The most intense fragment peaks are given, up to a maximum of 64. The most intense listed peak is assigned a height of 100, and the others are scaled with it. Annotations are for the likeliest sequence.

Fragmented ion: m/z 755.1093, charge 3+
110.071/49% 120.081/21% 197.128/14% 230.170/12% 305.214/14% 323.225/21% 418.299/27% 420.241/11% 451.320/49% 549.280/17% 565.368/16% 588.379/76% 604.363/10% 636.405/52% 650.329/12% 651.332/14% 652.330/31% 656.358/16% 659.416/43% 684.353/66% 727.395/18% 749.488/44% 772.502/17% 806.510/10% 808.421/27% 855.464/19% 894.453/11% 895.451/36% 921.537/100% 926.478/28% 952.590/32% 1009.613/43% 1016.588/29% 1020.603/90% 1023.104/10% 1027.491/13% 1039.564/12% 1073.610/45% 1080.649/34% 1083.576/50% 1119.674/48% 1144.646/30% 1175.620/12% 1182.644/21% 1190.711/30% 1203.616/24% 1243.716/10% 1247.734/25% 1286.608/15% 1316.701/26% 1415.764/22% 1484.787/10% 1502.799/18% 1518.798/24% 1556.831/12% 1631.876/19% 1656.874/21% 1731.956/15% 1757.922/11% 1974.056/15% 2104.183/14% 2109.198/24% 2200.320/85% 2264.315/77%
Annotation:
- 110.071: Imm-H
- 120.081: Imm-F
- 305.214: intact tag
- 418.299: b1+
- 451.320: y1+
- 565.368: b2+
- 588.379: y2+
- 636.405: b3+
- 659.416: y3+
- 749.488: b4+
- 772.502: y4+
- 806.510: b5+
- 921.537: b6+
- 952.590: y6-CH4SO+
- 1009.613: y7-CH4SO+
- 1016.588: y6+
- 1020.603: b7+
- 1073.610: y7+
- 1080.649: y8-CH4SO+
- 1119.674: b8+
- 1144.646: y8+
- 1190.711: b9+
- 1243.716: y9+
- 1247.734: b10+
Top candidate: (+304.21)-IFAIGDVVAGPM(+15.99)LAHK(+304.21) [medium, 75%]; or (+304.21)-IFAIGDVVAGP(+15.99)MLAHK(+304.21) [very low, 20%]
Positional isomers that this scan does not fully resolve.
From protein: Dihydrolipoyl dehydrogenase, mitochondrial (Dld, Q6P6R2)
Protein's organism: Rattus norvegicus
Observed mass: 2262.306 Da

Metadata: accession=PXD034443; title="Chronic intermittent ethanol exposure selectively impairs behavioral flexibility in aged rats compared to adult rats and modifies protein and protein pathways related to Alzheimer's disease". The biological material was derived from Rattus norvegicus. Conditions of this sample: material: hippocampus; time: young adult (8 weeks old at start); tmt mix: ethanol gavage and water gavage rats; fraction: 19. The protease here was trypsin. The peptides were measured on Q Exactive HF.